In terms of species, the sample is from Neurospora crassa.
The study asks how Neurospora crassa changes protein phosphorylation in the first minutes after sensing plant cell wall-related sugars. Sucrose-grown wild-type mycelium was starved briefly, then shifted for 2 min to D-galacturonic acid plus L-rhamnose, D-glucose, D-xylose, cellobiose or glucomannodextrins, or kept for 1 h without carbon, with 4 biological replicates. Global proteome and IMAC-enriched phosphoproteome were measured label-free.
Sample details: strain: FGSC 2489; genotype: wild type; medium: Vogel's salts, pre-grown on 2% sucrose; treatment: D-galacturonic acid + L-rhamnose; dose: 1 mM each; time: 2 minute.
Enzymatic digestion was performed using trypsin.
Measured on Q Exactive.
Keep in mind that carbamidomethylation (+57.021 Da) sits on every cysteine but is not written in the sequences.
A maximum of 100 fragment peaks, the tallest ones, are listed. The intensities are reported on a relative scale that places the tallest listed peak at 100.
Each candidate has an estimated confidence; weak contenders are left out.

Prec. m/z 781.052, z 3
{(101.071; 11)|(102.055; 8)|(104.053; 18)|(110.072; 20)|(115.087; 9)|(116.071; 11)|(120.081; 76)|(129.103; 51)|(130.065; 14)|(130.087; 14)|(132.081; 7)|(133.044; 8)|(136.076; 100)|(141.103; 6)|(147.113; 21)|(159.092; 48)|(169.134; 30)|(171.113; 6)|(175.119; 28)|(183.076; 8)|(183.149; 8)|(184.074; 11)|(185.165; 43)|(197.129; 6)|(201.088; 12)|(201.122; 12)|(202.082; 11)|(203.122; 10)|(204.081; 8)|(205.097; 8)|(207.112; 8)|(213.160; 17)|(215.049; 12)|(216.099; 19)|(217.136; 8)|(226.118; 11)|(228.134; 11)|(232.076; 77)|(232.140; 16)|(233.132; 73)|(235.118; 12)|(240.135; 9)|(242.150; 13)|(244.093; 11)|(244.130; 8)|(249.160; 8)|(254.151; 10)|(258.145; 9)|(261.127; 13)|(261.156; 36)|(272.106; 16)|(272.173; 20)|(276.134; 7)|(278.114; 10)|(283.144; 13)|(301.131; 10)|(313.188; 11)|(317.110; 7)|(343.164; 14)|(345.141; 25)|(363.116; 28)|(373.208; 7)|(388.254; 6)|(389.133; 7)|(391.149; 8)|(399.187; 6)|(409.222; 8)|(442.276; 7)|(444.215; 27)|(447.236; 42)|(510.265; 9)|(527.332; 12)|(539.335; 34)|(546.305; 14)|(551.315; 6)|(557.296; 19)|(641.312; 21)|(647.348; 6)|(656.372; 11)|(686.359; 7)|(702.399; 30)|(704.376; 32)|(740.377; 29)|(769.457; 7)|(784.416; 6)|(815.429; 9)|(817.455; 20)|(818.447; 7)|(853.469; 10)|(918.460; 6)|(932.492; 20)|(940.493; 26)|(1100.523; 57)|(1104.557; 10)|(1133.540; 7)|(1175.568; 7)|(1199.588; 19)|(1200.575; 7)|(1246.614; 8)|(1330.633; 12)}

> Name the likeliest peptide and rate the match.
IVTNEVQFYNSNDLGTVWNK (confidence 0.99)

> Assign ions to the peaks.
136.08 -> Imm-Y; 120.08 -> Imm-F; 129.10 -> y1-H2O; 159.09 -> Imm-W; 185.17 -> a2; 447.24 -> y3; 261.16 -> y2; 704.38 -> y6; 345.14 -> internal-TNE; 147.11 -> y1; 817.46 -> y7; 932.49 -> y8; 557.30 -> b5; 213.16 -> b2; 343.16 -> internal-NEV; 546.31 -> y4; 130.09 -> y1-NH3; 656.37 -> b6; 101.07 -> Imm-Q; 240.14 -> internal-GTV-H2O; 258.15 -> internal-GTV; 102.06 -> Imm-E; 244.13 -> y2-NH3; 317.11 -> internal-SND; 1133.54 -> y10; 686.36 -> y6-H2O; 784.42 -> b7; 647.35 -> y5

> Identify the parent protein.
Eukaryotic translation initiation factor 2A (NCU06099, Q7S5I8), residues 149 to 168.

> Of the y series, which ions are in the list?
y1, y2, y3, y4, y5, y6, y7, y8 and y10.

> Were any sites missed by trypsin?
None were missed.

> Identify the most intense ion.
Ion: Imm-Y. m/z: 136.076. Corresponds to the immonium ion of tyrosine.